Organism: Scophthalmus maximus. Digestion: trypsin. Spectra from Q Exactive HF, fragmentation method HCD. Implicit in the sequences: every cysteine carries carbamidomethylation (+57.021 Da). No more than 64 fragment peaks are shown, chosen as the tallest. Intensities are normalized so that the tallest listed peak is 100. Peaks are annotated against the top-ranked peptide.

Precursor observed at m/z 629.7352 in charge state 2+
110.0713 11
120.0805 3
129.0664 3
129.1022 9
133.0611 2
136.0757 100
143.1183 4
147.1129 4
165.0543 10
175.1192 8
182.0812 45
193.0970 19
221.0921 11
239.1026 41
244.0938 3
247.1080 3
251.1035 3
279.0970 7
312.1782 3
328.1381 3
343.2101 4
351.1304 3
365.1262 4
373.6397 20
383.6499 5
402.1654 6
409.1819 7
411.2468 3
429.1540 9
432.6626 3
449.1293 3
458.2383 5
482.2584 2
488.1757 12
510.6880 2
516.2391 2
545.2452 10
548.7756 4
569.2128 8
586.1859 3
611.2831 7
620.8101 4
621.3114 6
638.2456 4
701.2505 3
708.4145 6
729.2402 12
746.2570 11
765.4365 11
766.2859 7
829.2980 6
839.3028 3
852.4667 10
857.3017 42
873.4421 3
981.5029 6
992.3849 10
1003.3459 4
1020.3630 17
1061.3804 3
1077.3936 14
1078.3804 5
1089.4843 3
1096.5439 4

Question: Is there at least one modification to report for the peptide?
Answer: None.

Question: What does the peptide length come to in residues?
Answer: A total of 10 residues.

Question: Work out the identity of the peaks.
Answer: 136.0757 is immonium Y; 182.0812 is y1; 857.3017 is b7; 239.1026 is y2; 1020.3630 is b8; 1077.3936 is b9; 729.2402 is b6; 110.0713 is immonium H; 221.0921 is y2-H2O; 429.1540 is b7++; 569.2128 is b5; 409.1819 is b4; 402.1654 is y3; 1003.3459 is b8-NH3; 365.1262 is b6++; 701.2505 is a6; 449.1293 is CCQ internal; 586.1859 is HCCQ internal; 510.6880 is b8++

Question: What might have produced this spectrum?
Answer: DGVHCCQYGY
Estimated confidence: 0.99

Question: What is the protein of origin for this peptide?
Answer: Granulins domain-containing protein (LOC118292178, A0A8D3APB7), residues 260 to 269.

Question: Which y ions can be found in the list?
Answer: y1, y2 and y3.